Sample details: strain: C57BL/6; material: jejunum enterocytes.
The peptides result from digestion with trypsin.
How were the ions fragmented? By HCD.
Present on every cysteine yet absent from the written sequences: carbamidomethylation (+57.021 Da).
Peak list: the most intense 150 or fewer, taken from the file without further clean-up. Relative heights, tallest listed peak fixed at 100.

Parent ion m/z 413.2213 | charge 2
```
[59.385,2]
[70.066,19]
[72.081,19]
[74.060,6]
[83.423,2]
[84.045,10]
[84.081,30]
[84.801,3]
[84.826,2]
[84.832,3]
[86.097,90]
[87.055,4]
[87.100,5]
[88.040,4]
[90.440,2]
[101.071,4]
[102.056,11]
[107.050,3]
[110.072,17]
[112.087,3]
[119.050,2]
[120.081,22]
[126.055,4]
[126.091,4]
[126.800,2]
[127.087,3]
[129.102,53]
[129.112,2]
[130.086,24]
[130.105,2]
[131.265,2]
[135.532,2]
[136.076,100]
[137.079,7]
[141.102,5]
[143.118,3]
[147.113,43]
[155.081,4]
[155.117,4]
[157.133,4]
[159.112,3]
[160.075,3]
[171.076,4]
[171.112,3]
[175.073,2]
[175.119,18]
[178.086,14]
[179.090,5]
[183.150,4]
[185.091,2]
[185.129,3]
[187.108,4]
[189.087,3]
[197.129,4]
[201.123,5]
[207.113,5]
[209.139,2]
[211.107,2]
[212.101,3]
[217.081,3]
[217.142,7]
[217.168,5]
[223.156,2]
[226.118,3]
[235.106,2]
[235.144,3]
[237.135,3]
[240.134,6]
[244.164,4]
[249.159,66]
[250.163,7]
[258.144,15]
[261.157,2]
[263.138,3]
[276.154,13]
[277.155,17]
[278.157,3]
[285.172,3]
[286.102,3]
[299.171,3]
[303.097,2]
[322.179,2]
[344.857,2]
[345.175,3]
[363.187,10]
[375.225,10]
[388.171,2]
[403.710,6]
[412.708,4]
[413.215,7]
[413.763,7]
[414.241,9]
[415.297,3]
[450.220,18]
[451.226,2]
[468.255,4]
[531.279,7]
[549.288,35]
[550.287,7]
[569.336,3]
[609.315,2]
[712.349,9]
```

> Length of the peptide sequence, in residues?
It contains 7 residues.

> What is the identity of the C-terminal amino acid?
Lysine, written K.

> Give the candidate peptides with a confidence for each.
  LYVSSEK, firm, 99%

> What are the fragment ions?
Imm-V = 72.081, Imm-E-H2O = 84.045, Imm-K-NH3 = 84.081, Imm-L/I = 86.097, Imm-L/I isotope = 87.100, Imm-E = 102.056, y_1-H2O = 129.102, y_1-NH3 = 130.086, y_1-H2O isotope = 130.105, Imm-Y = 136.076, Imm-Y isotope = 137.079, y_1 = 147.113, int. VS-CO = 159.112, int. SS = 175.073, int. VS = 187.108, int. SE-CO = 189.087, int. SE = 217.081, int. YV-CO = 235.144, a_2 = 249.159, a_2 isotope = 250.163, y_2-H2O = 258.144, int. YV = 263.138, y_2 = 276.154, b_2 = 277.155, b_2 isotope = 278.157, y_3-H2O = 345.175, y_3 = 363.187, y_4 = 450.220, y_4 isotope = 451.226, y_5-H2O = 531.279, y_5 = 549.288, y_5 isotope = 550.287, y_6 = 712.349

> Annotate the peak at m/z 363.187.
m/z: 363.187 | Ion: y_3 | Description: the last 3 residues (SEK), charge 1+

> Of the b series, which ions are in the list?
b2.

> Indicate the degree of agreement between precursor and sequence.
Theoretical m/z = 413.2213, thus error = +0.1 ppm.

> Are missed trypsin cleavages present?
Missed cleavages: none.